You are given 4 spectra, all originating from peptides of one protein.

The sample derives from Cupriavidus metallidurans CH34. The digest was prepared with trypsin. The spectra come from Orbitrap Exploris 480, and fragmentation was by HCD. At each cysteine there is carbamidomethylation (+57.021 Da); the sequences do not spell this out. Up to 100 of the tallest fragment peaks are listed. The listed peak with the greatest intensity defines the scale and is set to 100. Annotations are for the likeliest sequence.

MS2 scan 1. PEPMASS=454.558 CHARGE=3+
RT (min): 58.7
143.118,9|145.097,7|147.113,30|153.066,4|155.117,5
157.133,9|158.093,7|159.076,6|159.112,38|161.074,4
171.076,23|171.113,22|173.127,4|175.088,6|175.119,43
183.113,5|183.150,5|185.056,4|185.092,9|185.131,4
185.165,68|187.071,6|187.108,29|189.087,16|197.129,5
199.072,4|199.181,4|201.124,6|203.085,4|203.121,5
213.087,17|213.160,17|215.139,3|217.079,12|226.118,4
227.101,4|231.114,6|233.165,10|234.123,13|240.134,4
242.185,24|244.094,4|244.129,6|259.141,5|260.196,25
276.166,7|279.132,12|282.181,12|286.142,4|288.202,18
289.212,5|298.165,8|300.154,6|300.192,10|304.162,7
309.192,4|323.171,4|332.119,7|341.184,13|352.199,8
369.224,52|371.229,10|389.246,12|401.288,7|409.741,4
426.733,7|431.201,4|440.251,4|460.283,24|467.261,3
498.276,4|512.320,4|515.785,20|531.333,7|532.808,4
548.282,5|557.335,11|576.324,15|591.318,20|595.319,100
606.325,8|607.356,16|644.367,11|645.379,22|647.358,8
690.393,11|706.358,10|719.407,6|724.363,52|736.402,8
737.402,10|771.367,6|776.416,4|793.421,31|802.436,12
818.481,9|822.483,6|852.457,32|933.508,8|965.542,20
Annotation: 147.113 = y1 +K, 260.196 = y2 +L, 389.246 = y3 +E, 460.283 = y4 +A, 591.318 = y5 +M, 690.393 = y6 +V, 818.481 = y7 +K, 409.741 = y7 2+, 933.508 = y8 +D, 467.261 = y8 2+, 515.785 = y9 2+ +P, 217.079 = b2 +TD, 242.185 = y2-H2O, 371.229 = y3-H2O, 199.072 = b2-H2O, 189.087 = a2
Proposed peptide: TDDPDKVMAELK, probability 0.99
Likely interfering peptide: VLSVLKEPEPPR [z=3] - 175.119 = y1, 213.160 = b2, 300.192 = b3, 369.224 = y3, 595.319 = y5, 724.363 = y6, 852.457 = y7, 965.542 = y8

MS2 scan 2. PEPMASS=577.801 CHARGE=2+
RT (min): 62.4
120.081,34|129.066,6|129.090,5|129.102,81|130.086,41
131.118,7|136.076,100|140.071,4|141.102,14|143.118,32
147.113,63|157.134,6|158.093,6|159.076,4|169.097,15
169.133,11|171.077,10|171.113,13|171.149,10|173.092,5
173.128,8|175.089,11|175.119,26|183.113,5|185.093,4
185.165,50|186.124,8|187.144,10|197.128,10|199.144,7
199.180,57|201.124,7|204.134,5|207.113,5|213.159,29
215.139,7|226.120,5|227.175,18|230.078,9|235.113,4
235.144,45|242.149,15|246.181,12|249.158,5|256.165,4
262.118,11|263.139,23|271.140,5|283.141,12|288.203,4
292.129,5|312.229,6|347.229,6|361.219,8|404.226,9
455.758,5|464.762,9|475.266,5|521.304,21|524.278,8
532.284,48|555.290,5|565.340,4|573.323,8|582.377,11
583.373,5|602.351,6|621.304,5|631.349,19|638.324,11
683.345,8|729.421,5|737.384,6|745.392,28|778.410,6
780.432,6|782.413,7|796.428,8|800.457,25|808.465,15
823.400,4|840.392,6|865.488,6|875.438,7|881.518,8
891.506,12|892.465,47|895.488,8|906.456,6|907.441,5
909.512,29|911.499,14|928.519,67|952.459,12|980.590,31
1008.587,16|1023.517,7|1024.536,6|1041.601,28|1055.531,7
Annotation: 175.119 = y1 +R, 404.226 = y4 +GTA, 475.266 = y5 +A, 532.284 = y6 +G, 631.349 = y7 +V, 745.392 = y8 +N, 892.465 = y9 +F, 1055.531 = y10 +Y, 263.139 = b2 +VY, 158.093 = y1-NH3, 875.438 = y9-NH3, 235.144 = a2, 271.140 = int. NVG, 120.081 = Imm-F, 136.076 = Imm-Y
Proposed peptide: VYFNVGAGTAR, probability 0.99

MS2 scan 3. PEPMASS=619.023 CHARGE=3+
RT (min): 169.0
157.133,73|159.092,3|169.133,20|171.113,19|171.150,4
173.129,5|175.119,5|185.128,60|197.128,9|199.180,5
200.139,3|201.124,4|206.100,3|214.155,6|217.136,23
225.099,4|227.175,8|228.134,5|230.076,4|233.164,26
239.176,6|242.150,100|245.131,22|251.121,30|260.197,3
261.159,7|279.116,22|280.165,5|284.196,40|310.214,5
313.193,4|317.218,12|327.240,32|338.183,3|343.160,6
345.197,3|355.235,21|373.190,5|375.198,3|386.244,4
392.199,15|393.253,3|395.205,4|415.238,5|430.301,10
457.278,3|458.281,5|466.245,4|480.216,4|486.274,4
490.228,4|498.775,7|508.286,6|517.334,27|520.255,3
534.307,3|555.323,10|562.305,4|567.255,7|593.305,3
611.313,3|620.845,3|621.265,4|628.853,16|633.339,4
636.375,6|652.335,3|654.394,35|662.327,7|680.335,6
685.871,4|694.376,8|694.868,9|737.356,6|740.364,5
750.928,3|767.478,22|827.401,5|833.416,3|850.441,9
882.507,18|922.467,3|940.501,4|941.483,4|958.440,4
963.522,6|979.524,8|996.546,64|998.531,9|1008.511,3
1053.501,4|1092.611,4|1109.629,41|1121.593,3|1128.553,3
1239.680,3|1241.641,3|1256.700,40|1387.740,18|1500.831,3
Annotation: 260.197 = y2 +LK, 317.218 = y3 +G, 430.301 = y4 +L, 517.334 = y5 +S, 654.394 = y6 +H, 767.478 = y7 +I, 882.507 = y8 +D, 996.546 = y9 +N, 498.775 = y9 2+, 1109.629 = y10 +I, 555.323 = y10 2+, 1256.700 = y11 +F, 628.853 = y11 2+, 1387.740 = y12 +M, 694.376 = y12 2+, 1500.831 = y13 +L, 185.128 = b2 +IA, 242.150 = b3 +G, 355.235 = b4 +L, 979.524 = y9-NH3, 1092.611 = y10-NH3, 1239.680 = y11-NH3, 157.133 = a2, 214.155 = a3, 327.240 = a4, 171.113 = int. GL, 173.129 = int. SL-CO, 199.180 = int. LL-CO, 200.139 = int. IN-CO, 201.124 = int. SL, 217.136 = int. LM-CO, 225.099 = int. HS, 227.175 = int. LL, 228.134 = int. IN, 230.076 = int. ND, 233.164 = int. FI-CO, 245.131 = int. LM, 251.121 = int. MF-CO, 261.159 = int. FI, 279.116 = int. MF, 284.196 = int. GLL, 338.183 = int. IHS, 343.160 = int. IND, 392.199 = int. LMF, 395.205 = int. HSLG, 415.238 = int. GLLM, 490.228 = int. FIND
Proposed peptide: IAGLLMFINDIHSLGLK, probability 0.99

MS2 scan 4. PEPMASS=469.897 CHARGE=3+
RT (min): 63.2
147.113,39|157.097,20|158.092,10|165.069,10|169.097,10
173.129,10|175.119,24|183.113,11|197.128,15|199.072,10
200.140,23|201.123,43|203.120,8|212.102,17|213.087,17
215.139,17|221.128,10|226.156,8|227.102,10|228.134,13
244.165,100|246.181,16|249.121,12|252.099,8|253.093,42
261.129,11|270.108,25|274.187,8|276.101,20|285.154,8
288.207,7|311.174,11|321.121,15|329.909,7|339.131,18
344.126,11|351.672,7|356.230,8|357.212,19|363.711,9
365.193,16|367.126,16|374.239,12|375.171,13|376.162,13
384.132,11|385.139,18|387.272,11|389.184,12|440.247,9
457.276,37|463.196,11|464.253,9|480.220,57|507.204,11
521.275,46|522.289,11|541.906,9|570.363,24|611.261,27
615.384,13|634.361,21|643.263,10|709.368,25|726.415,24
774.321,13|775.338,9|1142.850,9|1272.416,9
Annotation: 147.113 = y1 +K, 246.181 = y2 +V, 374.239 = y3 +Q, 521.275 = y4 +M(+15.99), 634.361 = y5 +L, 228.134 = b2 +NI, 365.193 = b3 +H, 480.220 = b4 +D, 611.261 = b5 +M, 774.321 = b6 +Y, 356.230 = y3-H2O, 357.212 = y3-NH3, 457.276 = y4-CH4SO, 570.363 = y5-CH4SO, 463.196 = b4-NH3, 200.140 = a2, 375.171 = int. M(+15.99)QV, 384.132 = int. HDM, 389.184 = int. LM(+15.99)Q
Proposed peptide: NIHDMYLM(+15.99)QVK, probability 0.99

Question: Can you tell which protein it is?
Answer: ABC-type transporter, periplasmic component (Rmet_3518, Q1LHI6).

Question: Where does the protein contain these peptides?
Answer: VYFNVGAGTAR (123-133), IAGLLMFINDIHSLGLK (252-268), TDDPDKVMAELK (325-336), NIHDMYLMQVK (355-365).

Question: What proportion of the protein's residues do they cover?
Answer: 51 of 402 residues, which is 13%.